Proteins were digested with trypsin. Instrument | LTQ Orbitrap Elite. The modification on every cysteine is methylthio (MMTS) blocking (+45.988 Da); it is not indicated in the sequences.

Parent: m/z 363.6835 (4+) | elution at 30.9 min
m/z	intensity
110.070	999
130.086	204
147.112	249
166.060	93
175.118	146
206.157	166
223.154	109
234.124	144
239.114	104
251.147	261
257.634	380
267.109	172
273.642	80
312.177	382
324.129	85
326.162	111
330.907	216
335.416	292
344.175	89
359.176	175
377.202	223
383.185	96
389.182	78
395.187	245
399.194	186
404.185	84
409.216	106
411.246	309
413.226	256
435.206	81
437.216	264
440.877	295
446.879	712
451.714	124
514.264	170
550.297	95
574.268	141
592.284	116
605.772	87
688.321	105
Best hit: LHEGLHNHHTEK
Confidence: high, 99%
Theoretical neutral mass: 1450.7066 Da; Mass error: -1.1 ppm; Share of listed intensity explained: 58%; Bonds covered: 9 of 11; Precursor neutral mass: 1450.705 Da; Specificity: one end was not made by the enzyme
Fragment ions: 110.070 H immonium, 446.879 y11+++, 257.634 y4++, 437.216 b4+, 251.147 b2+, 147.112 y1+, 377.202 y3+, 130.086 y1-NH3+, 359.176 b9+++, 267.109 internal HE, 514.264 y4+, 451.714 y7++, 592.284 y10-H2O++, 326.162 y5++, 223.154 a2+, 409.216 a4+, 239.114 internal HT, 383.185 y6++, 550.297 b5+, 324.129 internal HEG